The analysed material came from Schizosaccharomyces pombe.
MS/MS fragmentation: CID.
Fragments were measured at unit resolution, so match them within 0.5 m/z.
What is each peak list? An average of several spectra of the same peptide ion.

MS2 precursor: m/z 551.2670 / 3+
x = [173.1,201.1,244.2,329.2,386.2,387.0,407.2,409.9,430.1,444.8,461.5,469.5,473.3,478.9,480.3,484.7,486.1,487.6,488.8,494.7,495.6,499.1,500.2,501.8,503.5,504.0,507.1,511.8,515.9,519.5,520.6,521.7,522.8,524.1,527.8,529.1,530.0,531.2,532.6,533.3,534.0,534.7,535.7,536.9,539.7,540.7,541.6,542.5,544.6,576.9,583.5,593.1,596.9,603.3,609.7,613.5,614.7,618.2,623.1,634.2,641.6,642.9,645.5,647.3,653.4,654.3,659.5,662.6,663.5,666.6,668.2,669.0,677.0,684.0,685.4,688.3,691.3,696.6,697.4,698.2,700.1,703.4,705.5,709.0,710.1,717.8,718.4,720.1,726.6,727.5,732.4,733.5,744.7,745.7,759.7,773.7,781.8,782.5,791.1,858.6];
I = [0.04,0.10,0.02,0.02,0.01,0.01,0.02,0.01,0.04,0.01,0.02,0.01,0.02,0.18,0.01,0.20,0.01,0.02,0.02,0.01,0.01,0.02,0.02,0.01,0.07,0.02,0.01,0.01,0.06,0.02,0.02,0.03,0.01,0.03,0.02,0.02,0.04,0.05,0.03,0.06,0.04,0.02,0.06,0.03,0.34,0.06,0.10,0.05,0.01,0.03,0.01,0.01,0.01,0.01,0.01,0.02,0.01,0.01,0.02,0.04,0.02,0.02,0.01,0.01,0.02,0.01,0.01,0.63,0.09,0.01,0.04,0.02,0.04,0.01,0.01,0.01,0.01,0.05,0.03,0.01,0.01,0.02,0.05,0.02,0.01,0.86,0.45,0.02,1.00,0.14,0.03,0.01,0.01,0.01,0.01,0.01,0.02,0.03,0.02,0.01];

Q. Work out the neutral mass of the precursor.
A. 1650.779 Da, calculated as (m/z − 1.00728) × 3.

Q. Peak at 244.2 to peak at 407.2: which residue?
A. The residue mass of tyrosine (Y) is 163.1, which matches the gap of 163.0.

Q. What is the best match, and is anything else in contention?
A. AEQGNFFSHNIYPK
Conf.: 99%
Also possible: none

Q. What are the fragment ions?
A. 726.6 y12^2 | 662.6 y11^2 | 484.7 y12^3 | 478.9 y12-H2O^3 or y12-NH3^3 | 201.1 b2 | 173.1 a2 | 576.9 y9^2 | 791.1 y13^2 | 407.2 y3 | 244.2 y2

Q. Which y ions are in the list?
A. y2, y3, y9, y11, y12 and y13.

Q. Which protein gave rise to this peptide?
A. Large ribosomal subunit protein uL3m (mrpl9, Q9P6P6), residues 106 to 119.

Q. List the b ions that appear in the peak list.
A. b2.